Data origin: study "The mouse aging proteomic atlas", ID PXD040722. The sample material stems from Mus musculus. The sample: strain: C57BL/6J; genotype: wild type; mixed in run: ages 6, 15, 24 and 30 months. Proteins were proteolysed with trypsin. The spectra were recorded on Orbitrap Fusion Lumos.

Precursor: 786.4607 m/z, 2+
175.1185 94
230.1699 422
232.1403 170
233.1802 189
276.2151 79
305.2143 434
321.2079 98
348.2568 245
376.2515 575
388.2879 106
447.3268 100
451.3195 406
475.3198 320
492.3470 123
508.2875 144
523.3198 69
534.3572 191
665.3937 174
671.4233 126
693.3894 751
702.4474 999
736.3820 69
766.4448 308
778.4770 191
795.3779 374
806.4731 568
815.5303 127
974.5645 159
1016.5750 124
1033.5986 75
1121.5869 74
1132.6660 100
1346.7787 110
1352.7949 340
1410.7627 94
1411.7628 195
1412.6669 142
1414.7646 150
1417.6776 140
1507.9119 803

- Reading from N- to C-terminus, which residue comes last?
  That is lysine (K).

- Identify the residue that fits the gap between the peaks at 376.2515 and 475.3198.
  For a gap of 99.0683, the match is valine (V), with residue mass 99.0684.

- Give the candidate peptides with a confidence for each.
  * (tmtpro)-AVW(diox)LPAM(ox)K(tmtpro), fairly confident, 90%

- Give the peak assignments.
  y1 (451.3195) | y4 (766.4448) | b1 (376.2515) | b2 (475.3198) | b3 (693.3894) | b4 (806.4731) | b6 (974.5645) | y2-CH4SO (534.3572) | y4-CH4SO (702.4474) | y5-CH4SO (815.5303) | y6-CH4SO (1033.5986) | y7-CH4SO (1132.6660) | a1 (348.2568) | a2 (447.3268) | a3 (665.3937) | a4 (778.4770) | intact tag (305.2143)

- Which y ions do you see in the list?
  y1 and y4.

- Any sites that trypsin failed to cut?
  None.